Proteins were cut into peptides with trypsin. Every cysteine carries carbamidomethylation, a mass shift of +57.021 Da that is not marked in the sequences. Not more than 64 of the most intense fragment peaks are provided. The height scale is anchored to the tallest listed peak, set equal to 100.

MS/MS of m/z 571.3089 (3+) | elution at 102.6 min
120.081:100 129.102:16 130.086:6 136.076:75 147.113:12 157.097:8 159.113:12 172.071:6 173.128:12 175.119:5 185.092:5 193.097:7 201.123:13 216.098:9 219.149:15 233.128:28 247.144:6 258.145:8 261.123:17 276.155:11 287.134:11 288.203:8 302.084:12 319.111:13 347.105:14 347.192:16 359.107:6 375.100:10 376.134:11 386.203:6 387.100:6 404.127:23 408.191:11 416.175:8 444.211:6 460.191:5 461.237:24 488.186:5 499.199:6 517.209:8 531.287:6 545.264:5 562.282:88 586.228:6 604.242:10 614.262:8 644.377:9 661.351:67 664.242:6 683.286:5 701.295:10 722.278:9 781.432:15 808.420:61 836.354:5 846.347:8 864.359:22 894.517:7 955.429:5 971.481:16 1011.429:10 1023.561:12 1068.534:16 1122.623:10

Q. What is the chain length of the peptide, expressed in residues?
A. The peptide is 15 residues long.

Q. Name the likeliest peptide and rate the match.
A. VGYGNVVEIHLNELR
Confidence: 99%

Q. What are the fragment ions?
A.
136.08: immonium Y
129.10: a2
1068.53: b10
781.43: y6
1023.56: y8
1122.62: y9
644.38: y5
157.10: b2
288.20: y2
894.52: y7
531.29: y4
175.12: y1

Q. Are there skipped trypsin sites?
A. None present.

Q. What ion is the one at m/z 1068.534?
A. m/z 1068.534, ion b10, the first 10 residues (VGYGNVVEIH), charge 1+.